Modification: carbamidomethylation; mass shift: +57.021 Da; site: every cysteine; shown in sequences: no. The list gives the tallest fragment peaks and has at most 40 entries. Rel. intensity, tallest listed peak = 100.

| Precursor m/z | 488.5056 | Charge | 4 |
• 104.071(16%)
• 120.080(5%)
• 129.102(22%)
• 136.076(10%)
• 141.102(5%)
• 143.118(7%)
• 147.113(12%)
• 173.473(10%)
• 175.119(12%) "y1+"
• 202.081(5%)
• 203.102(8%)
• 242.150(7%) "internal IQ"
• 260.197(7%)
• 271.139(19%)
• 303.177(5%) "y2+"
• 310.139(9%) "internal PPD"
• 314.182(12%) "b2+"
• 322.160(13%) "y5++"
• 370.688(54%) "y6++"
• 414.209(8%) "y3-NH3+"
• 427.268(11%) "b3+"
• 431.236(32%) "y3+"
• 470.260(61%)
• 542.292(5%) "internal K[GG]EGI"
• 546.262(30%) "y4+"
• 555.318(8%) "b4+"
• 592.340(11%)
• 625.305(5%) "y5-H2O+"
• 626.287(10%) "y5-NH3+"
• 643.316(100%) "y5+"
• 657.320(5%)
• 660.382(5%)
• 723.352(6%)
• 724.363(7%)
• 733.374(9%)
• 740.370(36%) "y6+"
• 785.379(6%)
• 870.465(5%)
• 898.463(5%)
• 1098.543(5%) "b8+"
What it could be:
#1 AK[GG]IQDK[GG]EGIPPDQQR	fairly high
Precursor mass error: +0.7 ppm | Share of listed intensity explained: 59% | Bond coverage: 10 of 14 | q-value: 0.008 | Precursor neutral mass: 1949.993 Da

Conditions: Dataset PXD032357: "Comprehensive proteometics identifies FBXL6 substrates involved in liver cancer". Taxon: Mus musculus. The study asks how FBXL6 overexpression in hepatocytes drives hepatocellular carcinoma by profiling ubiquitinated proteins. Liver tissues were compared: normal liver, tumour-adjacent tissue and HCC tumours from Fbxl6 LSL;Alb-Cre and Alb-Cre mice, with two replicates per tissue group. Proteolytic enzyme: trypsin. MS2 spectra: HCD, acquired on Orbitrap Fusion.